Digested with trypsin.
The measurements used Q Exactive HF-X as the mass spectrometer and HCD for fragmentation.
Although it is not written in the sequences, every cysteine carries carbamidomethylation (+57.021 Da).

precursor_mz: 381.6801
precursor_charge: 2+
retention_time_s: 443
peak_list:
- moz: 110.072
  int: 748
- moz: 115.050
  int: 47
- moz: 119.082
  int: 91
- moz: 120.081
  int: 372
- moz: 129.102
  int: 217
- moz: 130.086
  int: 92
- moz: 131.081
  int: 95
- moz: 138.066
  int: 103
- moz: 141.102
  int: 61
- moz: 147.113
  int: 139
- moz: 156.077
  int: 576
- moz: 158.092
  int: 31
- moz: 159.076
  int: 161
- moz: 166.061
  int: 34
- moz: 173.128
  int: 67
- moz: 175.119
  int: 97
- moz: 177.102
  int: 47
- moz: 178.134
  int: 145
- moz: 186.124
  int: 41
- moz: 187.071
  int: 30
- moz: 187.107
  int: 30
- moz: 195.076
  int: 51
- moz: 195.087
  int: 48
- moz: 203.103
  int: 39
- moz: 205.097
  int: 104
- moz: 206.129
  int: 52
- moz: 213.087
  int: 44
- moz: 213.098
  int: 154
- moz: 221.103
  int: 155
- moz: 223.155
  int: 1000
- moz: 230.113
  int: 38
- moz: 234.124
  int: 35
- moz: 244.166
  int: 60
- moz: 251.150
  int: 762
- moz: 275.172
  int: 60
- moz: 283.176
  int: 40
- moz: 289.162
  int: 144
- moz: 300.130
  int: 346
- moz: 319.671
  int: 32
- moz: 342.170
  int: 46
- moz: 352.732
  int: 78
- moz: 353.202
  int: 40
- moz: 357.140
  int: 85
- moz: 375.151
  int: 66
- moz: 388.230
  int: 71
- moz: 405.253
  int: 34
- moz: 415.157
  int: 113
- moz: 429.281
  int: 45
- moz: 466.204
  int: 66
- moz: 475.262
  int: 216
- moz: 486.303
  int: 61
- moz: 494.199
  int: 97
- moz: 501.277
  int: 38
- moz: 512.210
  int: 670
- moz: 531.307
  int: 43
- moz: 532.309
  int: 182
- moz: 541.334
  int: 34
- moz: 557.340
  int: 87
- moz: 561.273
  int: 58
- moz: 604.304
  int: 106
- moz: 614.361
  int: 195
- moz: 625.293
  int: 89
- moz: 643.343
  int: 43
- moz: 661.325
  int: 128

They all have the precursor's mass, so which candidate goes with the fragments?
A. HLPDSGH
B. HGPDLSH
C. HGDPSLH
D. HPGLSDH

A, peptide HLPDSGH. Count of matched b and y ions: 7 for A, 3 for B, 4 for C and 2 for D.

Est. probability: 99%
Peaks accounted for: 110.072 [immonium H], 138.066 [y1-H2O+], 156.077 [y1+], 195.087 [y2-H2O+], 213.087 [internal-PD], 213.098 [y2+], 223.155 [a2+], 251.150 [b2+], 300.130 [y3+], 357.140 [internal-PDSG], 415.157 [y4+], 494.199 [y5-H2O+], 512.210 [y5+], 625.293 [y6+]